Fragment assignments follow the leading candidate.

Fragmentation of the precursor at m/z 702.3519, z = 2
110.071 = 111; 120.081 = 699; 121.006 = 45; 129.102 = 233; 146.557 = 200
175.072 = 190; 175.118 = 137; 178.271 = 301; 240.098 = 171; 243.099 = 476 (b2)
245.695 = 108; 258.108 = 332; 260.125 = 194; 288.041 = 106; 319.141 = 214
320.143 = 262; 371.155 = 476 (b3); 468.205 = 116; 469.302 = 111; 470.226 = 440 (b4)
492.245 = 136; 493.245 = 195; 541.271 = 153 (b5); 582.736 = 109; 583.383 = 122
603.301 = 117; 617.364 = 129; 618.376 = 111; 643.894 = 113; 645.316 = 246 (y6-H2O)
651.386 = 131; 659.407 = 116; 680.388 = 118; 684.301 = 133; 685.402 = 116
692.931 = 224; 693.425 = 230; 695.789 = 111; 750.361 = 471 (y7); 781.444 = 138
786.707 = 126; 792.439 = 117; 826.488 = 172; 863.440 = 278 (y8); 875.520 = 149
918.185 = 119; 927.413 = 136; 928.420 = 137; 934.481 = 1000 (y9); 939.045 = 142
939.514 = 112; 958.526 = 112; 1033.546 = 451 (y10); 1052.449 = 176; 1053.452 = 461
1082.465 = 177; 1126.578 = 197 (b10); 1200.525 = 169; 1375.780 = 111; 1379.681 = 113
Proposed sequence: [+42.0106]-AEQVALSRTQVCG
Probability: 0.99
Next best: nothing close
Explained intensity: 33%
Protein: Glucose-6-phosphate 1-dehydrogenase (G6PD, P11413)
Residues: 2-14
Residues the ladder does not order: A1-E2, S7-Q10, V11-G13

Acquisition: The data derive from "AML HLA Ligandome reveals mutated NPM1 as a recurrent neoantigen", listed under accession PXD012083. Organism(s): Homo sapiens. The peptides were measured without protease digestion. These are HCD spectra.